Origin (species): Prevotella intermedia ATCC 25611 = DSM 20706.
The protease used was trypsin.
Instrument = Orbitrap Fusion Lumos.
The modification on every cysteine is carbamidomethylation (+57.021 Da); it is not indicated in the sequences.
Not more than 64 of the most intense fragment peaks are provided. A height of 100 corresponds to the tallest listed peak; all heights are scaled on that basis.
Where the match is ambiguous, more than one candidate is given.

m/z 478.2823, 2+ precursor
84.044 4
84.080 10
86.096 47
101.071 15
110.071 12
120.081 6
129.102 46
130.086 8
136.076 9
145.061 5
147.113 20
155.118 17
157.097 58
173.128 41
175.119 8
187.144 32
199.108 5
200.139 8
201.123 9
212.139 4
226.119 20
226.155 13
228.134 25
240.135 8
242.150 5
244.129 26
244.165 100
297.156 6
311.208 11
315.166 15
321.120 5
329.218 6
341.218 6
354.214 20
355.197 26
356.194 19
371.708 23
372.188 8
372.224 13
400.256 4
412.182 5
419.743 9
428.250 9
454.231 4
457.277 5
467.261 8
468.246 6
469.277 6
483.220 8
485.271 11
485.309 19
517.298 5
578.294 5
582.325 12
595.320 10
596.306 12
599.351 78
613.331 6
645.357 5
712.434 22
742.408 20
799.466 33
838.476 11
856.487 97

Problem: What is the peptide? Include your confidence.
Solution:
1) VGSINLQPK (confident, 99%)

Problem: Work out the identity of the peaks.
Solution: 84.044 (immonium Q-NH3); 84.080 (immonium K-NH3); 86.096 (immonium L/I); 101.071 (immonium Q); 129.102 (a(2)+); 130.086 (y(1)-NH3+); 145.061 (GS internal); 147.113 (y(1)+); 157.097 (b(2)+); 173.128 (SI-CO internal); 200.139 (IN-CO internal); 201.123 (SI internal); 226.119 (b(3)-H2O+); 226.155 (y(2)-H2O+); 228.134 (IN internal); 242.150 (LQ internal); 244.129 (b(3)+); 244.165 (y(2)+); 297.156 (SIN-H2O internal); 315.166 (SIN internal); 341.218 (INL internal); 354.214 (y(3)-H2O+); 355.197 (y(3)-NH3+); 356.194 (NLQ internal); 372.188 (GSIN internal); 372.224 (y(3)+); 419.743 (y(8)-H2O++); 428.250 (SINL internal); 454.231 (b(5)-NH3+); 469.277 (p-H2O++); 485.309 (y(4)+); 582.325 (y(5)-NH3+); 599.351 (y(5)+); 712.434 (y(6)+); 799.466 (y(7)+); 838.476 (y(8)-H2O+); 856.487 (y(8)+)

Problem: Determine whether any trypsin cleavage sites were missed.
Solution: No missed sites.

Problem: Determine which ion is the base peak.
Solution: m/z 244.165 is identified as y(2)+, representing the last 2 residues (PK), charge 1+.

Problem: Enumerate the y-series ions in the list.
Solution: y1, y2, y3, y4, y5, y6, y7 and y8.

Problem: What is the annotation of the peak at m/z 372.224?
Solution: m/z 372.224, ion y(3)+, the last 3 residues (QPK), charge 1+.